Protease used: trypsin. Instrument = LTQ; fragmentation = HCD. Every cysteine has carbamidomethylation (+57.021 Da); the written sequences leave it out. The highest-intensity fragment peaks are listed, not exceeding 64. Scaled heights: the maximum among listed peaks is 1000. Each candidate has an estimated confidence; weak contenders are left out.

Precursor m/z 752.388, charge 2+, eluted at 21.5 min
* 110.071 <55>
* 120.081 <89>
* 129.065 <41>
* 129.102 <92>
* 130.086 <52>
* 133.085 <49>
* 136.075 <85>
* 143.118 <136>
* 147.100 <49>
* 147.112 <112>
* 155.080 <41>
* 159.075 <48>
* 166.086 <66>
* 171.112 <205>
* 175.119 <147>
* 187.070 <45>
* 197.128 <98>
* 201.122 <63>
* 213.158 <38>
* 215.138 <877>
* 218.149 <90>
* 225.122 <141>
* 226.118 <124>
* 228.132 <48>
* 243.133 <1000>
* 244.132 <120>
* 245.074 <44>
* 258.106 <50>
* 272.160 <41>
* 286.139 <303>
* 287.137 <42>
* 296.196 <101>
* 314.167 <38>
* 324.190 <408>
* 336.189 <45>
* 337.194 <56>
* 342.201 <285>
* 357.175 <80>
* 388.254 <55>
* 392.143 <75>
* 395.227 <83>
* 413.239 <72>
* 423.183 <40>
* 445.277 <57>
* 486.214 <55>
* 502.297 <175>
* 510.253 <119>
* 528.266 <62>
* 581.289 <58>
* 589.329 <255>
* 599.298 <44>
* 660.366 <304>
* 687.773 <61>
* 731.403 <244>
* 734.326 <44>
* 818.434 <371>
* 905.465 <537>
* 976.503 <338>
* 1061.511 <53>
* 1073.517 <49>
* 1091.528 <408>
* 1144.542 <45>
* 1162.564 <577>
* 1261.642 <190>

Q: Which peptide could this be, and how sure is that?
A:
#1 EIVADASSAASGGGLAK | 0.99

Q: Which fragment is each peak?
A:
129.102,y1-H2O
130.086,y1-NH3
143.118,internal VA-CO
147.112,y1
159.075,internal AS
171.112,internal VA
187.070,internal AD
201.122,y2-NH3
213.158,internal IV
215.138,a2
218.149,y2
225.122,b2-H2O
228.132,internal GGL
243.133,b2
258.106,internal ADA
286.139,internal VAD
324.190,b3-H2O
342.201,b3
357.175,internal VADA
388.254,y4
395.227,b4-H2O
413.239,b4
445.277,y5
502.297,y6
510.253,b5-H2O
528.266,b5
581.289,b6-H2O
589.329,y7
599.298,b6
660.366,y8
731.403,y9
818.434,y10
905.465,y11
976.503,y12
1073.517,y13-H2O
1091.528,y13
1162.564,y14
1261.642,y15

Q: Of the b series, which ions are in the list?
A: b2, b3, b4, b5 and b6.

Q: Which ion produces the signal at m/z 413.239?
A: That's b4 at m/z 413.239, in other words the first 4 residues (EIVA), charge 1+.